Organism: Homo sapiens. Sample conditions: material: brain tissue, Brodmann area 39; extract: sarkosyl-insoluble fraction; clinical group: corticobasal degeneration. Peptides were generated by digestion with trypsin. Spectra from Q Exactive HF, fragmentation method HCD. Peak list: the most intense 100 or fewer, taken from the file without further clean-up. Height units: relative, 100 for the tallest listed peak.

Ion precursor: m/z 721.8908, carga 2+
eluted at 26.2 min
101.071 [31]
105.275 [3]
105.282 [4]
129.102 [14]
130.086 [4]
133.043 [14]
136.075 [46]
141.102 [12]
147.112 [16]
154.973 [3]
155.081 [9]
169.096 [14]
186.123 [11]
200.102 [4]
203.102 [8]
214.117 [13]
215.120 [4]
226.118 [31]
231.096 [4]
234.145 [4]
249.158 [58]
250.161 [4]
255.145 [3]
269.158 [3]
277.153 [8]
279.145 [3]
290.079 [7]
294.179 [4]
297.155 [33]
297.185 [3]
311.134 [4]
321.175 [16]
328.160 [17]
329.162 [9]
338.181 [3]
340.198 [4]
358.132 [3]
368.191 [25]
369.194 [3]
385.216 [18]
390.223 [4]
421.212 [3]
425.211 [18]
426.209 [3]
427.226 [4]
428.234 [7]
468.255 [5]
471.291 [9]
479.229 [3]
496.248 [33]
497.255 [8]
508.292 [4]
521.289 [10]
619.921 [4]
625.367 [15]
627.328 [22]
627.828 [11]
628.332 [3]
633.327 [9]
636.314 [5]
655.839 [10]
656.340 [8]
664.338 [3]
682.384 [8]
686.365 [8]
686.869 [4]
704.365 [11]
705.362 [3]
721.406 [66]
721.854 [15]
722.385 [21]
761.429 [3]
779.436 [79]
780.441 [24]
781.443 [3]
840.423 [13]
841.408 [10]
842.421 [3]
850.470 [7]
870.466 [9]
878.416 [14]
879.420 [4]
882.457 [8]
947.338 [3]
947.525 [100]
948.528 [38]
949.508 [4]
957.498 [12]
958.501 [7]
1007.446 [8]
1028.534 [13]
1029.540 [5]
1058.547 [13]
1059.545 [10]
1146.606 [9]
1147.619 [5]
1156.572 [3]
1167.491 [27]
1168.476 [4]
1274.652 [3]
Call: APQAQPAPGPGPAGVK (99%)
Modified residues: none
Calculated mass: 1441.7678 Da
Cleavages seen: 11 of 15
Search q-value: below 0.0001
From protein: Protein bassoon (BSN, Q9UPA5)
Position in protein: 3857-3872
Organism: Homo sapiens
Ion assignments: 101.071 [Imm-Q]; 129.102 [y1-H2O]; 130.086 [y1-NH3]; 141.102 [a2]; 147.112 [y1]; 169.096 [b2]; 226.118 [internal-APG]; 269.158 [a3]; 279.145 [b3-H2O]; 297.155 [b3]; 328.160 [internal-QAQ]; 340.198 [a4]; 368.191 [b4]; 369.194 [b4 isotope]; 390.223 [y9^2+]; 425.211 [internal-PQAQ]; 468.255 [a5]; 471.291 [y5]; 496.248 [b5]; 497.255 [b5 isotope]; 625.367 [y7]; 664.338 [b7]; 682.384 [y8]; 686.365 [y15^2+]; 686.869 [y15^2+ isotope]; 779.436 [y9]; 780.441 [y9 isotope]; 781.443 [y9 2nd isotope]; 850.470 [y10]; 947.525 [y11]; 948.528 [y11 isotope]; 1058.547 [y12-NH3]; 1059.545 [y12-NH3 isotope]